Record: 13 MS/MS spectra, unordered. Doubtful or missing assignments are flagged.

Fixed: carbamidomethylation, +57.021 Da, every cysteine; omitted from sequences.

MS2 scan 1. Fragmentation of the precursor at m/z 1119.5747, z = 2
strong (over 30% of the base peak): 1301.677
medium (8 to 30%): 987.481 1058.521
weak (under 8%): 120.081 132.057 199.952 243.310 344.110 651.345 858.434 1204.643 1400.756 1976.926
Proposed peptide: LFTQGYQVPPGATYTAVEAPK
Confidence: 60%
Marked peaks: 1204.643 -> y12 | 1301.677 -> y13 | 651.345 -> y13^2+ | 1400.756 -> y14 | 120.081 -> imm F

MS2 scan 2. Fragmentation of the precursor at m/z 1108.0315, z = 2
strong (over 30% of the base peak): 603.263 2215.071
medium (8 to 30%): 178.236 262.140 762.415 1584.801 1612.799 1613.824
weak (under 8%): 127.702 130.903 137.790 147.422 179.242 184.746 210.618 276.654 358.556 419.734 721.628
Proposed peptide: RLVTYEPFTFTQEPEDDK
Confidence: 60%
Marked peaks: 262.140 -> y2 | 603.263 -> y5 | 762.415 -> b6 | 1612.799 -> b13 | 1584.801 -> a13

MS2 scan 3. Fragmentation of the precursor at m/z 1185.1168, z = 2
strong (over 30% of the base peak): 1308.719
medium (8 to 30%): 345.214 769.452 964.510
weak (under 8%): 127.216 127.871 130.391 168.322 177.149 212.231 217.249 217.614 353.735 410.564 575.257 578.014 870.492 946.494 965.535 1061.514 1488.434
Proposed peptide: VSETSTTLNQPPIMTPVEVPTK
Confidence: 60%
Marked peaks: 345.214 -> y3 | 769.452 -> y7 | 870.492 -> y8 | 1308.719 -> y12 | 1061.514 -> b10

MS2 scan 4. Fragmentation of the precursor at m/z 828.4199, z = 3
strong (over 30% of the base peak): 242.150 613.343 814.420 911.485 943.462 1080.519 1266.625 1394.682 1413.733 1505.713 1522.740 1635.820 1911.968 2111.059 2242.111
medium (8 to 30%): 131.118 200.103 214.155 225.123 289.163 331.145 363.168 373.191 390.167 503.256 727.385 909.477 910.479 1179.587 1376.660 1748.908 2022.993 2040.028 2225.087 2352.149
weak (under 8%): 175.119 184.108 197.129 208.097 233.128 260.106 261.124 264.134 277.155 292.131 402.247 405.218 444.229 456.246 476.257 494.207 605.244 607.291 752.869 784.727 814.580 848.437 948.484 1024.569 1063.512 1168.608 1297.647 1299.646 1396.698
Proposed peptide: IQMAQYLLQQSVHESNPNLGGR
Confidence: 99%
Marked peaks: 175.119 -> y1 | 289.163 -> y3 | 402.247 -> y4 | 613.343 -> y6 | 727.385 -> y7 | 814.420 -> y8 | 943.462 -> y9 | 1080.519 -> y10 | 1179.587 -> y11 | 1266.625 -> y12 | 1394.682 -> y13 | 1522.740 -> y14 | 1635.820 -> y15 | 1748.908 -> y16 | 1911.968 -> y17 | 2040.028 -> y18 | 2111.059 -> y19 | 2242.111 -> y20 | 242.150 -> b2 | 373.191 -> b3 | 444.229 -> b4 | 848.437 -> b7 | 1376.660 -> y13-H2O | 1505.713 -> y14-NH3 | 752.869 -> y14-H2O^2+ | 2022.993 -> y18-NH3 | 2225.087 -> y20-NH3 | 2352.149 -> y21-H2O | 225.123 -> b2-NH3 | 214.155 -> a2 | 200.103 -> internal AQ | 260.106 -> internal QM | 264.134 -> internal QY-CO | 277.155 -> internal YL | 292.131 -> internal QY | 331.145 -> internal QMA | 363.168 -> internal AQY | 494.207 -> internal MAQY

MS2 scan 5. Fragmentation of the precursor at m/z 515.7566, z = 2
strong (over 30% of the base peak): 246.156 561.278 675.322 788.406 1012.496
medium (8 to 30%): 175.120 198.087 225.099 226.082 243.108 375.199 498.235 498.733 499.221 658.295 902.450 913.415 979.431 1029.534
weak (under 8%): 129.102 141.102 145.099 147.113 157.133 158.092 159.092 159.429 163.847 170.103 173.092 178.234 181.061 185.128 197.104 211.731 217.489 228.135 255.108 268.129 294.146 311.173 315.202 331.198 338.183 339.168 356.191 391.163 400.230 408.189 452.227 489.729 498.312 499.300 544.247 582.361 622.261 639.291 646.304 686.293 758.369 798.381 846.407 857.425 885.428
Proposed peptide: QNLNWEAR
Confidence: 99%
Marked peaks: 175.120 -> y1 | 246.156 -> y2 | 375.199 -> y3 | 561.278 -> y4 | 675.322 -> y5 | 788.406 -> y6 | 902.450 -> y7 | 243.108 -> b2 | 356.191 -> b3 | 158.092 -> y1-NH3 | 544.247 -> y4-NH3 | 658.295 -> y5-NH3 | 885.428 -> y7-NH3 | 225.099 -> b2-H2O | 226.082 -> b2-NH3 | 338.183 -> b3-H2O | 339.168 -> b3-NH3 | 452.227 -> b4-H2O | 639.291 -> b5-NH3 | 228.135 -> internal NL | 159.092 -> imm W

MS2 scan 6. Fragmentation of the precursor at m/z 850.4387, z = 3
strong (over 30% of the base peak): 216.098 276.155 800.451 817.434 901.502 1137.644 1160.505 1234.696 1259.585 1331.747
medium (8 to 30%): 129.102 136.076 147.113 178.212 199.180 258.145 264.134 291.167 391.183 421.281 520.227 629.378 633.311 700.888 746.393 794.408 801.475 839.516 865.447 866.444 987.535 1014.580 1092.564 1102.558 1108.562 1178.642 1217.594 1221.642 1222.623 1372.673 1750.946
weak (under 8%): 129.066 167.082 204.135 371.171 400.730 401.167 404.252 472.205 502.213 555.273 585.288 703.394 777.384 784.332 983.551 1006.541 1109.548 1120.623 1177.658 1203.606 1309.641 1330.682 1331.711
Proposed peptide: EEWTKLEEDVLYLTPTVEQVK
Confidence: 90%
Marked peaks: 147.113 -> y1 | 703.394 -> y6 | 800.451 -> y7 | 400.730 -> y7^2+ | 901.502 -> y8 | 1014.580 -> y9 | 1177.658 -> y10 | 817.434 -> y14^2+ | 1160.505 -> b9 | 1259.585 -> b10 | 1372.673 -> b11 | 129.102 -> y1-H2O | 866.444 -> b14-H2O^2+ | 136.076 -> imm Y

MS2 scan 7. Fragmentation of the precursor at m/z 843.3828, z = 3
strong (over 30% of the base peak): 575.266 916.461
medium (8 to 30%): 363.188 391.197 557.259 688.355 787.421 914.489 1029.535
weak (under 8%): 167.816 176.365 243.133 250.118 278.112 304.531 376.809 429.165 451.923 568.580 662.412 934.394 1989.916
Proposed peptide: NYLMNDTVCCEVIEVIPDTDK
Confidence: 90%
Marked peaks: 363.188 -> y3 | 575.266 -> y5 | 688.355 -> y6 | 787.421 -> y7 | 916.461 -> y8 | 1029.535 -> y9 | 278.112 -> b2 | 391.197 -> b3 | 557.259 -> y5-H2O | 1989.916 -> y17-NH3 | 934.394 -> b8-NH3 | 250.118 -> a2 | 243.133 -> internal IE

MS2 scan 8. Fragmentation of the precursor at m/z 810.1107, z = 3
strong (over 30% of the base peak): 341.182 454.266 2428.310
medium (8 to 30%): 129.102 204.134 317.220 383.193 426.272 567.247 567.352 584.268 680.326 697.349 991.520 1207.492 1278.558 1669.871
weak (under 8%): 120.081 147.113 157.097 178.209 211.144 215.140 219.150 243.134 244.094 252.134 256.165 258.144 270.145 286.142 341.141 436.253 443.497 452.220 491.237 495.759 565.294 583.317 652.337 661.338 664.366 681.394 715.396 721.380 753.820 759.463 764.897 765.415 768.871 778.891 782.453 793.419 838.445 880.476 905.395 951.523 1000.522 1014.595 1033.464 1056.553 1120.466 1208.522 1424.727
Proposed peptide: VGEDGAKPVHLAGSTHIIDTILGK
Confidence: 90%
Marked peaks: 147.113 -> y1 | 204.134 -> y2 | 317.220 -> y3 | 759.463 -> y7 | 1014.595 -> y20^2+ | 157.097 -> b2 | 286.142 -> b3 | 495.759 -> b10^2+ | 778.891 -> b16^2+ | 1669.871 -> b17 | 1056.553 -> b21^2+ | 991.520 -> b20-NH3^2+ | 129.102 -> a2 | 258.144 -> a3 | 2428.310 -> prec

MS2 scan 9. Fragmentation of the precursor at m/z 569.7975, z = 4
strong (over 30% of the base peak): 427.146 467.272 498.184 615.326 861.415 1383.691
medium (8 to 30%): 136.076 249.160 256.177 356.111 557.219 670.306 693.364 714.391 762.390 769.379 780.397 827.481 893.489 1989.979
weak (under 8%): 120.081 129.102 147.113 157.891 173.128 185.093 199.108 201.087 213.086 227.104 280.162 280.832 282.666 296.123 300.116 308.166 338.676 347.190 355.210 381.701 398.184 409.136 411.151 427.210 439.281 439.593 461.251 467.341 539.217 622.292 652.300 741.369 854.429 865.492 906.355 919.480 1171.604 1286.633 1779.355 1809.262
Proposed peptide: RVPNPESIPDSEQLVPYHAK
Confidence: 99%
Marked peaks: 147.113 -> y1 | 355.210 -> y3 | 615.326 -> y5 | 308.166 -> y5^2+ | 714.391 -> y6 | 827.481 -> y7 | 1171.604 -> y10 | 1286.633 -> y11 | 1383.691 -> y12 | 256.177 -> b2 | 467.272 -> b4 | 282.666 -> b5^2+ | 693.364 -> b6 | 347.190 -> b6^2+ | 780.397 -> b7 | 893.489 -> b8 | 129.102 -> y1-H2O | 120.081 -> b2-NH3^2+ | 338.676 -> b6-NH3^2+ | 762.390 -> b7-H2O | 381.701 -> b7-H2O^2+ | 439.281 -> a4 | 865.492 -> a8 | 185.093 -> internal PD-CO | 199.108 -> internal PE-CO | 213.086 -> internal PD | 227.104 -> internal PE | 398.184 -> internal PYH | 557.219 -> internal PDSEQ | 670.306 -> internal PDSEQL | 136.076 -> imm Y

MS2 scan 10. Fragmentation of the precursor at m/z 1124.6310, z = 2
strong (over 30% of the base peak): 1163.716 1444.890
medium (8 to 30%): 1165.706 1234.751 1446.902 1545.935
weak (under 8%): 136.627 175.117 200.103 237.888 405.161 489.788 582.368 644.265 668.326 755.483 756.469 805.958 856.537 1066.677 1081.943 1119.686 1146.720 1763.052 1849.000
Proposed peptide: AQSLSSETPLAPPLTPLLTGVR
Confidence: 90%
Marked peaks: 175.117 -> y1 | 755.483 -> y7 | 856.537 -> y8 | 1066.677 -> y10 | 1163.716 -> y11 | 582.368 -> y11^2+ | 1234.751 -> y12 | 1444.890 -> y14 | 1545.935 -> y15 | 200.103 -> b2 | 405.161 -> internal SSET

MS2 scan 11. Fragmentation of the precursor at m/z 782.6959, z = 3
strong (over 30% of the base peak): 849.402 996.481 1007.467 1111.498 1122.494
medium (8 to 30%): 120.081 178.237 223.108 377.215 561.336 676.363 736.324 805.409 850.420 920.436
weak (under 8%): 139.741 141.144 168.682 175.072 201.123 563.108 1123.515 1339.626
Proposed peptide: SYVRDDLFDLDSDEDAITTR
Confidence: 99%
Marked peaks: 377.215 -> y3 | 561.336 -> y5 | 676.363 -> y6 | 805.409 -> y7 | 920.436 -> y8 | 1007.467 -> y9 | 1122.494 -> y10 | 736.324 -> b6 | 849.402 -> b7 | 996.481 -> b8 | 1111.498 -> b9 | 1339.626 -> b11 | 223.108 -> a2 | 120.081 -> imm F

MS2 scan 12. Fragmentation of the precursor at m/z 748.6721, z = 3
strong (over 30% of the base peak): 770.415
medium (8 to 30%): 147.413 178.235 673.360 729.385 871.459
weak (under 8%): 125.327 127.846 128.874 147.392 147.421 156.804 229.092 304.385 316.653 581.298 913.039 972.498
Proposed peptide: NNFDGSHASNNNTTPPISNSR
Confidence: 90%
Marked peaks: 673.360 -> y6 | 770.415 -> y7 | 871.459 -> y8 | 972.498 -> y9 | 229.092 -> b2

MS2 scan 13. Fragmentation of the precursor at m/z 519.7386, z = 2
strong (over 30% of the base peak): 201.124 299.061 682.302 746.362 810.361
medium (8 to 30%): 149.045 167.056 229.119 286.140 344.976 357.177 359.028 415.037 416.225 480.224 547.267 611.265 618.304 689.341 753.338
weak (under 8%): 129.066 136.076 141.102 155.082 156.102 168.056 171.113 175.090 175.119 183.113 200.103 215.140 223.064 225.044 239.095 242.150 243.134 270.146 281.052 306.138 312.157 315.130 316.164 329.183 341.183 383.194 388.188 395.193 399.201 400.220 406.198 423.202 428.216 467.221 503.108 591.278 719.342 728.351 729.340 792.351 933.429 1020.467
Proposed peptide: DIGAAMGTM[Oxidation]R
Confidence: 99%
Marked peaks: 175.119 -> y1 | 423.202 -> y3 | 480.224 -> y4 | 611.265 -> y5 | 306.138 -> y5^2+ | 682.302 -> y6 | 753.338 -> y7 | 810.361 -> y8 | 229.119 -> b2 | 286.140 -> b3 | 357.177 -> b4 | 428.216 -> b5 | 416.225 -> y4-CH4SO | 547.267 -> y5-CH4SO | 618.304 -> y6-CH4SO | 689.341 -> y7-CH4SO | 746.362 -> y8-CH4SO | 792.351 -> y8-H2O | 201.124 -> a2 | 329.183 -> a4 | 400.220 -> a5 | 129.066 -> internal GA | 171.113 -> internal IG | 200.103 -> internal GAA | 242.150 -> internal IGA

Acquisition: The study covers Spodoptera frugiperda and Trichoplusia ni. The sample was digested using trypsin. Fragment peaks have been charge-reduced to 1+ wherever their charge could be determined.